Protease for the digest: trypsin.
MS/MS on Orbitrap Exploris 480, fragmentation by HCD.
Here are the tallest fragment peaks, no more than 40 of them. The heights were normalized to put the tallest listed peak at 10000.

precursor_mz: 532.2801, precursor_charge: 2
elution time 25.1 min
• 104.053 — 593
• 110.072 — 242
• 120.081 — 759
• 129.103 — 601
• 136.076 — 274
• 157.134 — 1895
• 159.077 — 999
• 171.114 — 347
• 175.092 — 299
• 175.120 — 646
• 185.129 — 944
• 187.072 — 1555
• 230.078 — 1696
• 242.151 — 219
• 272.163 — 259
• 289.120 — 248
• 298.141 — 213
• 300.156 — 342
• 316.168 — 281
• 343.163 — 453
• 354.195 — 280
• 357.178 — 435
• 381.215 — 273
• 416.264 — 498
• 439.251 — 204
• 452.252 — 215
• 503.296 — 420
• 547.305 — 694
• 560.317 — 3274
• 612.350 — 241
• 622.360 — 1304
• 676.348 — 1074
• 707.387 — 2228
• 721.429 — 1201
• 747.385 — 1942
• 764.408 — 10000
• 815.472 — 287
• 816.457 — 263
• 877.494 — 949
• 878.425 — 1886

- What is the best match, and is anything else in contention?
  DAIGFGSQIR (confidence 0.90)

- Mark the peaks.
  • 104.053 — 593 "none"
• 110.072 — 242 "none"
• 120.081 — 759 "imm F"
• 129.103 — 601 "none"
• 136.076 — 274 "none"
• 157.134 — 1895 "none"
• 159.077 — 999 "a2"
• 171.114 — 347 "int. IG"
• 175.092 — 299 "none"
• 175.120 — 646 "y1"
• 185.129 — 944 "none"
• 187.072 — 1555 "b2"
• 230.078 — 1696 "none"
• 242.151 — 219 "int. QI"
• 272.163 — 259 "a3"
• 289.120 — 248 "none"
• 298.141 — 213 "none"
• 300.156 — 342 "b3"
• 316.168 — 281 "none"
• 343.163 — 453 "none"
• 354.195 — 280 "y6^2"
• 357.178 — 435 "b4"
• 381.215 — 273 "none"
• 416.264 — 498 "y3"
• 439.251 — 204 "y8^2"
• 452.252 — 215 "none"
• 503.296 — 420 "y4"
• 547.305 — 694 "none"
• 560.317 — 3274 "y5"
• 612.350 — 241 "none"
• 622.360 — 1304 "none"
• 676.348 — 1074 "none"
• 707.387 — 2228 "y6"
• 721.429 — 1201 "none"
• 747.385 — 1942 "y7-NH3"
• 764.408 — 10000 "y7"
• 815.472 — 287 "none"
• 816.457 — 263 "none"
• 877.494 — 949 "y8"
• 878.425 — 1886 "none"
Probable second peptide in the scan: AIMAEMAAVR, 2+, precursor 531.78. Ions: b2 185.129, b3 316.168, y5 547.305, y6 676.348, y8 878.425